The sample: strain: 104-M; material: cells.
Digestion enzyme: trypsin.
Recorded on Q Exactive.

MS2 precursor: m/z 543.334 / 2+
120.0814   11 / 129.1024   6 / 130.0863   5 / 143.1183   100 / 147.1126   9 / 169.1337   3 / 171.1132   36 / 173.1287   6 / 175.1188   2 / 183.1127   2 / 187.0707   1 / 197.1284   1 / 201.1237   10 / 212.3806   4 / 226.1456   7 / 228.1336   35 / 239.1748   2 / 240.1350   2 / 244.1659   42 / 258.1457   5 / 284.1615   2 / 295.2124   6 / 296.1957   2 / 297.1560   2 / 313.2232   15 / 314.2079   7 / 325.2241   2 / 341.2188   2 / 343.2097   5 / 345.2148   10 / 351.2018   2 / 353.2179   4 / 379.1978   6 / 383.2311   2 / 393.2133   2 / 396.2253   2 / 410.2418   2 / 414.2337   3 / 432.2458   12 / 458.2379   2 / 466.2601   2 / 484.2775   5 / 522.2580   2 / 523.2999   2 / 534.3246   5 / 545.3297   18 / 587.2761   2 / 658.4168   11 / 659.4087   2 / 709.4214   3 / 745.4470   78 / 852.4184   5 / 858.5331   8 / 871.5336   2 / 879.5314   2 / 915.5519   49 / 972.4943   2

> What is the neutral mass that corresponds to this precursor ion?
1084.653 Da; that is (m/z − 1.00728) times 2.

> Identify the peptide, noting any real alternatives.
GLGISILSTPK 99%

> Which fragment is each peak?
y1-H2O	129.10
y1-NH3	130.09
a2	143.12
y1	147.11
b2	171.11
internal IS-CO	173.13
internal IS-H2O	183.11
internal IS	201.12
b3	228.13
internal GIS-H2O	240.14
y2	244.17
internal GIS	258.15
internal ISI-H2O	296.20
a4	313.22
internal ISI	314.21
b4	341.22
y3	345.21
b5-H2O	410.24
y4-H2O	414.23
y4	432.25
p-H2O^2+	534.32
y5	545.33
y6	658.42
y7	745.45
y8	858.53
y9	915.55

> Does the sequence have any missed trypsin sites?
Missed sites: 0.

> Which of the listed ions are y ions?
y1, y2, y3, y4, y5, y6, y7, y8 and y9.

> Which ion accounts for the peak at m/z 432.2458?
The peak at m/z 432.2458 is assigned to y4, which represents the last 4 residues (STPK), charge 1+.

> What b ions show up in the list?
b2, b3 and b4.